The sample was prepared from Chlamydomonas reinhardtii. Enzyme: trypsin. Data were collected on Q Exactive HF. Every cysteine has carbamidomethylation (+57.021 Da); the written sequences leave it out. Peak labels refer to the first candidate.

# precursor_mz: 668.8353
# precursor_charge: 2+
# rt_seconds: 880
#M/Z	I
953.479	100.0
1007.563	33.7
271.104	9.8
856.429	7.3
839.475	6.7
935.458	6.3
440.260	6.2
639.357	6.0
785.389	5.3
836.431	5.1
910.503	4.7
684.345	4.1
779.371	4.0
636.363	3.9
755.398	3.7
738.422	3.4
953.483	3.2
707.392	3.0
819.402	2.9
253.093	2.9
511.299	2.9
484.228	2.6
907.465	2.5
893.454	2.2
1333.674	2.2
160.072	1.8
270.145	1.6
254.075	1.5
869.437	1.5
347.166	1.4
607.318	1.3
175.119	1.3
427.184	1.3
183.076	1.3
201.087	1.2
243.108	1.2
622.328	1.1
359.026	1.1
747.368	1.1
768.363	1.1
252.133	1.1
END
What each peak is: 175.12 [y_1 +R] | 347.17 [y_3 +GD] | 484.23 [y_4 +H] | 684.35 [y_6 +SI] | 785.39 [y_7 +T] | 856.43 [y_8 +A] | 953.48 [y_9 +P] | 271.10 [b_2 +(fo)-NQ] | 768.36 [y_7-NH3] | 935.46 [y_9-H2O] | 253.09 [b_2-H2O] | 254.08 [b_2-NH3] | 243.11 [a_2] | 252.13 [int(PAT-H2O)] | 270.15 [int(PAT)] | 607.32 [int(PATSIH)]
Candidate: (fo)-NQLPATSIHGDR, fairly high
Molecular formula: C55H89N19O20
Mass error: +2.2 ppm
Intensity explained: 58%
Bond coverage: 8 of 11
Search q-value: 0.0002
Protein: RNA helicase (CHLRE_10g427700v5, A0A2K3D9L7)
Protein's organism: Chlamydomonas reinhardtii